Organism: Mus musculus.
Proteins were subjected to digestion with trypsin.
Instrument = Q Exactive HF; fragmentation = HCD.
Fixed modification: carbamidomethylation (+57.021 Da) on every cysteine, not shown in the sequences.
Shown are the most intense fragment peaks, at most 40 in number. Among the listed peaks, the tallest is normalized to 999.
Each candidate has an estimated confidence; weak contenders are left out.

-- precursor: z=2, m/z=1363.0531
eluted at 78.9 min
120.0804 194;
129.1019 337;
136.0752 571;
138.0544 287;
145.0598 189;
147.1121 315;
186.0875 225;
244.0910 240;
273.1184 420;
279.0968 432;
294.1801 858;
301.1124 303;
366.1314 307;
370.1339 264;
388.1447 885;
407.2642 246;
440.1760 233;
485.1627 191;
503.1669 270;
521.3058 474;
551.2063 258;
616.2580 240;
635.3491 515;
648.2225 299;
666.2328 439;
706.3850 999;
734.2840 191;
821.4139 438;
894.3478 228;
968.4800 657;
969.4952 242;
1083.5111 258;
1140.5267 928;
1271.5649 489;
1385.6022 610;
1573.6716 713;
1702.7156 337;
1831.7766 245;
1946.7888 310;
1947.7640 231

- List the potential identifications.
  YDSGQDLDEEGMNMGDFDANNIFK (0.99)

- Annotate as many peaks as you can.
  120.0804 is Imm-F | 129.1019 is y1-H2O | 136.0752 is Imm-Y | 145.0598 is int(SG) | 147.1121 is y1 | 186.0875 is int(GQ) | 244.0910 is int(QD) | 273.1184 is int(SGQ) | 279.0968 is b2 | 294.1801 is y2 | 301.1124 is int(GQD) | 366.1314 is b3 | 388.1447 is int(DSGQ) | 407.2642 is y3 | 521.3058 is y4 | 551.2063 is b5 | 635.3491 is y5 | 648.2225 is b6-H2O | 666.2328 is b6 | 706.3850 is y6 | 821.4139 is y7 | 894.3478 is b8 | 968.4800 is y8 | 1083.5111 is y9 | 1140.5267 is y10 | 1271.5649 is y11 | 1385.6022 is y12 | 1573.6716 is y14 | 1702.7156 is y15 | 1946.7888 is y17

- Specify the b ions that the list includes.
  b2, b3, b5, b6 and b8.

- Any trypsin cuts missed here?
  No missed cleavages.

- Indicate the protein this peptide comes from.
  DnaJ homolog subfamily C member 7 (Dnajc7, Q9QYI3), residues 447 to 470.